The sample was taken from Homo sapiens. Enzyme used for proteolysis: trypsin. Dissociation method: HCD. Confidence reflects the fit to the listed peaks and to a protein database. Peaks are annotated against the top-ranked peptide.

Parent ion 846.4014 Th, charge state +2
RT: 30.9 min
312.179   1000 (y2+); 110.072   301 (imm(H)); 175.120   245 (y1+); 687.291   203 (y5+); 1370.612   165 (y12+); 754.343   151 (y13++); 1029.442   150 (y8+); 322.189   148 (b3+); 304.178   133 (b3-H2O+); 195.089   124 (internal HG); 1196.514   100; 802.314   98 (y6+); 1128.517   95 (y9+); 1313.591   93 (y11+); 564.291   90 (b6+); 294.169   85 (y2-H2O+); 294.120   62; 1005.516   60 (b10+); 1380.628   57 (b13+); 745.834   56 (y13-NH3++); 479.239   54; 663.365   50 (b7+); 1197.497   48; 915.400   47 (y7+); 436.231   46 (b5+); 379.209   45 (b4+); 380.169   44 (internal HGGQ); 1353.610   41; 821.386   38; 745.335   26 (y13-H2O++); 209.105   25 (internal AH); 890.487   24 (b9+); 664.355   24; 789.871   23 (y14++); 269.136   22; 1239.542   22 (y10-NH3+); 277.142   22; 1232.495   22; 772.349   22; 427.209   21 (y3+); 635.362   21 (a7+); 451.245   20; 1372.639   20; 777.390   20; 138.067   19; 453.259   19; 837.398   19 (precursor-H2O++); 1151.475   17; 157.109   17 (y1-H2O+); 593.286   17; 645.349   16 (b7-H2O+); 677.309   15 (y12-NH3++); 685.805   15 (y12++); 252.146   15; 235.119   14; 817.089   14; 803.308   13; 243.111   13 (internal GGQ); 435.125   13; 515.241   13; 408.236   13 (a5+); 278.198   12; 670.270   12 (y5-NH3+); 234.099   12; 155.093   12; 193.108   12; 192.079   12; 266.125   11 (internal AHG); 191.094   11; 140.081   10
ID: LAHGGQVNLDMEDHR
Conf.: 0.99
Alternatives: none found
Formula: C69H110N24O24S
Calculated mass: 1690.7846 Da
Precursor mass error: +2.2 ppm
Explained intensity: 83%
Bonds covered: 13 of 14
Protein match: NSFL1 cofactor p47 (NSFL1C, Q9UNZ2)
Protein's organism: Homo sapiens
Order not shown by the fragments: M11-E12